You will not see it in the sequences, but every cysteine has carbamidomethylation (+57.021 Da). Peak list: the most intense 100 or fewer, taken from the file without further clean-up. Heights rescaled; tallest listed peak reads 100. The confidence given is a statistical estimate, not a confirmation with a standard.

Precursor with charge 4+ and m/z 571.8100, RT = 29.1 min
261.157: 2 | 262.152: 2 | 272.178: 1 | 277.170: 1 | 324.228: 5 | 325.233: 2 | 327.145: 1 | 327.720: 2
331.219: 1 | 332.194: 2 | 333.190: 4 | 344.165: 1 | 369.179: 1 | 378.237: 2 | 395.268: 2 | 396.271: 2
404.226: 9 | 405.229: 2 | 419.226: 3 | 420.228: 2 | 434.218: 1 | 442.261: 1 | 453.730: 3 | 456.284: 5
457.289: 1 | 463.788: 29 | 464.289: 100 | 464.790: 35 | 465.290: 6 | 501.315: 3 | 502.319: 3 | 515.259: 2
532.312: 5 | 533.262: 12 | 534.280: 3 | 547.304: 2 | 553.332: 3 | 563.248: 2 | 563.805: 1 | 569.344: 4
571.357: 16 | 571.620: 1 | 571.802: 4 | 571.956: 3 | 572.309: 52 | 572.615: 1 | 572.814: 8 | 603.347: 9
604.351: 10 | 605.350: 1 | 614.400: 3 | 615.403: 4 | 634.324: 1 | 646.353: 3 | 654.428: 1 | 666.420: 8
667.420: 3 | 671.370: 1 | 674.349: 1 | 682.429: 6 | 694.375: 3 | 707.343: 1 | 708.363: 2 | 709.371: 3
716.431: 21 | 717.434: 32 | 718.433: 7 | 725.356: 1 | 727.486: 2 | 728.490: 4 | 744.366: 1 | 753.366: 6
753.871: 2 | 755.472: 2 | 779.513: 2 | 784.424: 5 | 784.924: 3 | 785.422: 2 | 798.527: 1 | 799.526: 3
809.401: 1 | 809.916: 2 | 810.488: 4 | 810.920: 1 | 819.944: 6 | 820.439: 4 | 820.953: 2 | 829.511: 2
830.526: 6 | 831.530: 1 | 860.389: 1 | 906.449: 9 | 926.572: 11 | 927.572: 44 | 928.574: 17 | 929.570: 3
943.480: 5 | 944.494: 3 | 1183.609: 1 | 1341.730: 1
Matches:
#1 KVEVPLLGFDKDPEALEAASR | 98%
Modifications: none
Chemical formula: C102H166N26O33
Calculated monoisotopic mass: 2283.2111 Da
Intensity explained: 16%
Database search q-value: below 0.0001
From protein: THUMP domain/methyltransferase domain protein (MXAN_1458, Q1DCA8)
Residues: 269-289
Species: Myxococcus xanthus
Labelled peaks: 262.152 = y2 | 277.170 = b5²⁺ | 333.190 = y3 | 404.226 = y4 | 405.229 = y4 isotope | 456.284 = b4 | 457.289 = b4 isotope | 515.259 = y5-H2O | 533.262 = y5 | 553.332 = b5 | 646.353 = y6 | 666.420 = b6 | 667.420 = b6 isotope | 671.370 = b12²⁺ | 744.366 = y14-H2O²⁺ | 753.366 = y14²⁺ | 753.871 = y14²⁺ isotope | 779.513 = b7 | 784.424 = b14²⁺ | 784.924 = b14²⁺ isotope | 785.422 = b14²⁺ 2nd isotope | 809.916 = y15²⁺ | 819.944 = b15²⁺ | 820.439 = b15²⁺ isotope | 906.449 = y17-NH3²⁺ | 943.480 = y9 | 1341.730 = b12
Probably co-isolated: TIPIIAISAGGK (2+), giving 261.157 = y3 | 332.194 = y4 | 419.226 = y5 | 532.312 = y6 | 603.347 = y7 | 716.431 = y8 | 829.511 = y9 | 926.572 = y10

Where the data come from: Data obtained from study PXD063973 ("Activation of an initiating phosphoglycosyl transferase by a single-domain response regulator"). The sample is from Myxococcus xanthus DK 1622. Conditions of this sample: strain: DK1622 background; material: cells. Cleavage enzyme: trypsin. Instrument = Orbitrap Exploris 480; fragmentation = HCD.